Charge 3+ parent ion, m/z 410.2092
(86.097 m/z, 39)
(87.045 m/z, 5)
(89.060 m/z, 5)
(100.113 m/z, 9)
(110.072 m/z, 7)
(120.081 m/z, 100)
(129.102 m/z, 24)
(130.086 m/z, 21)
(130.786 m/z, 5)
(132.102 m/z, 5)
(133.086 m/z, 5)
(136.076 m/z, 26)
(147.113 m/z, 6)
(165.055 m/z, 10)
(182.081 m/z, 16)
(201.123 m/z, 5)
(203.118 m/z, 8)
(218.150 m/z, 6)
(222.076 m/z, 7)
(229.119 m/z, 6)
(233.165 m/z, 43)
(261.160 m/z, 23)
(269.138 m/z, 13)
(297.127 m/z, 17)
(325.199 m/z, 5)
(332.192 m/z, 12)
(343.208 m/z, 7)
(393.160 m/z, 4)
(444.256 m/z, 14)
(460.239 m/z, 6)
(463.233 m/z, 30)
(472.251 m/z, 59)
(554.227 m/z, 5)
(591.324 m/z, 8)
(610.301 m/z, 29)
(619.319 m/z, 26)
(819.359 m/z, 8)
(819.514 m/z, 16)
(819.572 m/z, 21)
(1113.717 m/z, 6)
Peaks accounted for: 147.113 (y1 +K), 218.150 (y2 +A), 332.192 (y3 +N), 463.233 (y4 +M), 610.301 (y5 +F), 343.208 (b3 +RVS), 472.251 (b4 +E), 619.319 (b5 +F), 129.102 (y1-H2O), 130.086 (y1-NH3), 201.123 (y2-NH3), 120.081 (b2-NH3(2+)), 325.199 (b3-H2O), 444.256 (a4), 591.324 (a5), 393.160 (internal-FMN)
Rank 1: RVSEFFMNAK (0.99)
PTMs: none
Error: -1.0 ppm
Explained intensity: 53%
Bonds covered: 7 of 9
Protein: Inhibitor of growth protein 3 (ING3, Q9NXR8)
Observed mass: 1227.606 Da
Order not fixed by the main ion series: R1-S3

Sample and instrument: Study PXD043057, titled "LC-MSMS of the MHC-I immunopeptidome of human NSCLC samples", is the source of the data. Material from Homo sapiens was analysed. Sample details: material: lung tumor tissue; clinical group: non-small cell lung carcinoma; extract: MHC class I immunoprecipitation (W6/32), eluted peptides. Was there a digestion step? No, the peptides were measured without protease treatment. The measurements were made on orbitrap.